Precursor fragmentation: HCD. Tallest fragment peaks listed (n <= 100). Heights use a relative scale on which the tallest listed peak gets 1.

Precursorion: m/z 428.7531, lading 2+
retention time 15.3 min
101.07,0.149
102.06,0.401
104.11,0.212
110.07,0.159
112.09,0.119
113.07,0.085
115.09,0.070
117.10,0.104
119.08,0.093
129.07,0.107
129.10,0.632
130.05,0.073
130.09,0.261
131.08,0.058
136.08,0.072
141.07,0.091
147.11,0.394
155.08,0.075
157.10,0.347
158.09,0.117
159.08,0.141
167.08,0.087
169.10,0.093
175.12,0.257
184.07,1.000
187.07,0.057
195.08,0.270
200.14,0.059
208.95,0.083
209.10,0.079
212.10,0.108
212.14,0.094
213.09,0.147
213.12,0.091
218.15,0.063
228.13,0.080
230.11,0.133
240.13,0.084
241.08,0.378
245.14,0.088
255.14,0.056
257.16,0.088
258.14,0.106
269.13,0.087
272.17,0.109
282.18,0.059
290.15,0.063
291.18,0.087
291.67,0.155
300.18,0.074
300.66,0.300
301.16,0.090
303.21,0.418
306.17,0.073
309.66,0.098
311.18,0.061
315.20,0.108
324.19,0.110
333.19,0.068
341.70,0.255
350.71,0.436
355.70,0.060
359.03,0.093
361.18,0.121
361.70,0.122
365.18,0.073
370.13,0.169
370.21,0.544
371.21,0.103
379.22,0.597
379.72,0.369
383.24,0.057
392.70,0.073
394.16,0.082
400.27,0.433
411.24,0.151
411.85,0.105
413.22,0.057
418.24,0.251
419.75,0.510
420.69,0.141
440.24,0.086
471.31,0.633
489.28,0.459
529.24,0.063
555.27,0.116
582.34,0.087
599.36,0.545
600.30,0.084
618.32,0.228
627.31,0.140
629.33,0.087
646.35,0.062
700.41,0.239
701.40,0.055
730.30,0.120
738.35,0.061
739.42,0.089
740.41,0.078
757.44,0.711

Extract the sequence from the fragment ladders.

A precursor at m/z 428.7531 with charge 2+ means a neutral mass of 855.492 Da.

y ions: C-terminus first, starting mass water plus a proton (19.018):
y1 147.11: +128.09 = K
y2 303.21: +156.10 = R
y3 400.27: +97.06 = P
y4 471.31: +71.04 = A
y5 599.36: +128.05 = Q
y6 700.41: +101.05 = T
y7 757.44: +57.03 = G
MH+ - last y ion: 99.06 = V

Take a proton (1.007) as the start and read the b series from the N-terminus:
b? 157.10: +156.09 = possibly R, or G + V (order not shown)
b? 258.14: +101.04 = T

The matched peptide reads VGTQAPRK and has a calculated mass of 855.493 Da.

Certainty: 0.99
Peaks accounted for:
101.07 Q immonium
112.09 R-NH3 immonium
129.10 a2
130.09 y1-NH3
131.08 internal GT-CO
141.07 internal GT-H2O
147.11 y1
157.10 b2
159.08 internal GT
169.10 internal AP
212.10 internal TQ-H2O
230.11 internal TQ
240.13 b3-H2O
258.14 b3
291.67 y5-NH3++
300.18 y5++
303.21 y2
341.70 y6-H2O++
350.71 y6++
355.70 b7++
370.21 y7-H2O++
379.22 y7++
383.24 y3-NH3
400.27 y3
419.75 precursor-H2O++
471.31 y4
582.34 y5-NH3
599.36 y5
700.41 y6
739.42 y7-H2O
740.41 y7-NH3
757.44 y7